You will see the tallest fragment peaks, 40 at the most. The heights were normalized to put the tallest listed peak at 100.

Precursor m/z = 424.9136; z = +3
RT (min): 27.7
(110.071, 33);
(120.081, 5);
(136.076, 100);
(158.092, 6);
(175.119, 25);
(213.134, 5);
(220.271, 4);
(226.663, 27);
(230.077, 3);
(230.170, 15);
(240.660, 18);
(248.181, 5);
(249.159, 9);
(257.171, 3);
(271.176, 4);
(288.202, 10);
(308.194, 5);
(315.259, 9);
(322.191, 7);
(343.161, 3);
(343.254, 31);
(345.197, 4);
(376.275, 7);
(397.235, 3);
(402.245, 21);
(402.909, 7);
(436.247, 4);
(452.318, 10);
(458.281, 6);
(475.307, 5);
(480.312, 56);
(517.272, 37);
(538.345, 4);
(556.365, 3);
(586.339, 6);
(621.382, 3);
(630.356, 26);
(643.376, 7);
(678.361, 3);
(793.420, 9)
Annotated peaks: 136.076: imm. Y, 480.312: b2, 517.272: y4, 110.071: imm. H, 343.254: b1, 630.356: y5, 175.119: y1, 402.245: y3, 240.660: b2^2, 230.170: intact tag, 452.318: a2, 288.202: y2, 793.420: y6, 315.259: a1, 643.376: b3, 322.191: b3^2, 158.092: y1-NH3, 271.176: y2-NH3, 436.247: b5^2, 230.077: internal DN, 343.161: internal IDN
Candidate sequences:
1) (tmt)-LHYIDNLR, probability 99%
Monoisotopic mass: 1271.7189 Da | Share of listed intensity explained: 79% | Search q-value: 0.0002 | Protein match: Acyltransferase (DQK91_09550, A0A6P1ZGK1)

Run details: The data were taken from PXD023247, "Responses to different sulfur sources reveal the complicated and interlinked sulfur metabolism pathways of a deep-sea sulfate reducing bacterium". Biological source: Oceanidesulfovibrio marinus. Conditions of this sample: run type: fraction series; strain: CS1; material: cells. Enzyme used for proteolysis: trypsin. Fragmentation by HCD; spectra measured on Q Exactive Plus.